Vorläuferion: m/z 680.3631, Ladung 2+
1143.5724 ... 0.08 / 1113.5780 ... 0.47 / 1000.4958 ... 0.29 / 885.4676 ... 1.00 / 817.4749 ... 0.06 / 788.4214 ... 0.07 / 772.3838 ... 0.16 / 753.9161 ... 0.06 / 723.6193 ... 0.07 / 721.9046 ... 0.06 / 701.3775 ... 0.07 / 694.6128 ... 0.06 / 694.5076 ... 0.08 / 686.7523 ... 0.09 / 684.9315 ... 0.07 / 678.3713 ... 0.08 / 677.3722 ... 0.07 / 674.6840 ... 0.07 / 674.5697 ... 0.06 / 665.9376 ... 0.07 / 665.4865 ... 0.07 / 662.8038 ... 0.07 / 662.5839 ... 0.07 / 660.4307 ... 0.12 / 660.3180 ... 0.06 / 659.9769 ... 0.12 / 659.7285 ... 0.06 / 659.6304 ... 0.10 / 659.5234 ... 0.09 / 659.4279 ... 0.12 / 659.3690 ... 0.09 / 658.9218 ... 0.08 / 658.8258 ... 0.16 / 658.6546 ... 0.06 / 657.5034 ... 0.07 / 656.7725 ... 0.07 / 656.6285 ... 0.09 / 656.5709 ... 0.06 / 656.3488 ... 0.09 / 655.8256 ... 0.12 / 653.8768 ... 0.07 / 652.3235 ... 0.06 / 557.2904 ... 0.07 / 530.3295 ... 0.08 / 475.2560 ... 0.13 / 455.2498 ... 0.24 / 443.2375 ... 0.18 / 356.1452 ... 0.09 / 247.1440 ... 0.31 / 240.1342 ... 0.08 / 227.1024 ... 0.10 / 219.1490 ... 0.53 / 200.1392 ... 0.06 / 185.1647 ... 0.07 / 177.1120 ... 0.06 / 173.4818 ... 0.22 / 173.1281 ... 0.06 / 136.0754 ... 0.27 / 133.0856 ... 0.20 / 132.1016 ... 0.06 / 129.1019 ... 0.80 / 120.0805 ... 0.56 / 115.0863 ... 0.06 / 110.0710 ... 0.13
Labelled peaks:
132.1016  y1
530.3295  y4
659.3690  y5
788.4214  y6
885.4676  y7
443.2375  y7^2
1000.4958  y8
1113.5780  y9
557.2904  y9^2
247.1440  b2
475.2560  b4
219.1490  a2
227.1024  internal-PE
356.1452  internal-PEE
120.0805  immonium F
Hits: {"FVLDPEELERL": "very high"}
Elemental formula: C62H98N14O20
Precursor mass error: +2.5 ppm
Explained intensity: 43%
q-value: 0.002
Protein's organism: Homo sapiens
Measured neutral mass: 1358.712 Da

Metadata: The sample was sourced from Homo sapiens. Sample conditions: run type: fraction series; strain: SK-N-MC expressing HLA-A*02:01; material: cells; health: Ewing sarcoma; treatment: interferon gamma; dose: 100 IU/mL; time: 24 h; extract: HLA class I peptides (bb7.2 immunoprecipitation); fraction: 7. The peptides were measured without protease digestion. How were the spectra acquired? On Orbitrap Fusion, using HCD.